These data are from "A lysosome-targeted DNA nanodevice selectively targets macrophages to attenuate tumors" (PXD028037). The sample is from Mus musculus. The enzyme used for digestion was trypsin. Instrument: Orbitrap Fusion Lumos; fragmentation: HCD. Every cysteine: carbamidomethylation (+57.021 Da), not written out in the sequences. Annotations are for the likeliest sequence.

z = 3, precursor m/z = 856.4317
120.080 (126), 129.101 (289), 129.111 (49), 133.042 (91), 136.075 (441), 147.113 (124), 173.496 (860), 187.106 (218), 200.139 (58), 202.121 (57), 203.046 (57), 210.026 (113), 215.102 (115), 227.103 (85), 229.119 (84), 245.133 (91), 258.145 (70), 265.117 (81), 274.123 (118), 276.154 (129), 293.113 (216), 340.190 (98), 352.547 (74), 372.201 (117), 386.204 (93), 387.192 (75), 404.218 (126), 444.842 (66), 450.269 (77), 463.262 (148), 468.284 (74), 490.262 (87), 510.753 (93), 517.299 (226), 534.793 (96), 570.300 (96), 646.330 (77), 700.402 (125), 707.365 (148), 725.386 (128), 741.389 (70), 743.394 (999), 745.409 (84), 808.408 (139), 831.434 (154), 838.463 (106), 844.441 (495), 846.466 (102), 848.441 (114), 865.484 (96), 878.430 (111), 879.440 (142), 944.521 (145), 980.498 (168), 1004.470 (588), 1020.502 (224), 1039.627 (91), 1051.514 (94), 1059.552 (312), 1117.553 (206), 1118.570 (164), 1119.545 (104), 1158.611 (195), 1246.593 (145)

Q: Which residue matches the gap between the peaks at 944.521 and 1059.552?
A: The peaks are 115.031 apart, matching aspartate (D) with residue mass 115.027.

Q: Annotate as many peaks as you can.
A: 147.113 [y_1 +K] | 276.154 [y_2 +E] | 404.218 [y_3 +Q] | 517.299 [y_4 +L] | 646.330 [y_5 +E] | 743.394 [y_6 +P] | 372.201 [y_6++] | 844.441 [y_7 +T] | 1004.470 [y_8 +C] | 1117.553 [y_9 +L] | 1246.593 [y_10 +E] | 215.102 [b_2 +DV] | 490.262 [b_4 +KF] | 700.402 [b_6 +PL] | 831.434 [b_7 +M] | 944.521 [b_8 +L] | 1059.552 [b_9 +D] | 1158.611 [b_10 +V] | 129.101 [y_1-H2O] | 258.145 [y_2-H2O] | 386.204 [y_3-H2O] | 387.192 [y_3-NH3] | 725.386 [y_6-H2O] | 570.300 [b_5-NH3] | 187.106 [a_2] | 227.103 [internal PE] | 229.119 [internal LD] | 245.133 [internal LM] | 265.117 [internal YE-CO] | 274.123 [internal LC] | 293.113 [internal YE] | 120.080 [immonium F] | 133.042 [immonium C(cam)] | 136.075 [immonium Y]

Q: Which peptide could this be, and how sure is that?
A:
* DVKFPLMLDVYELCTPELQEK, 99%

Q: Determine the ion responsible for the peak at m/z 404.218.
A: The identity of the m/z 404.218 peak is y_3: the last 3 residues (QEK), charge 1+.

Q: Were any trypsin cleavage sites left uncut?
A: The peptide has 1, after K3.

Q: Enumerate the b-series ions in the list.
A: b2, b4, b6, b7, b8, b9 and b10.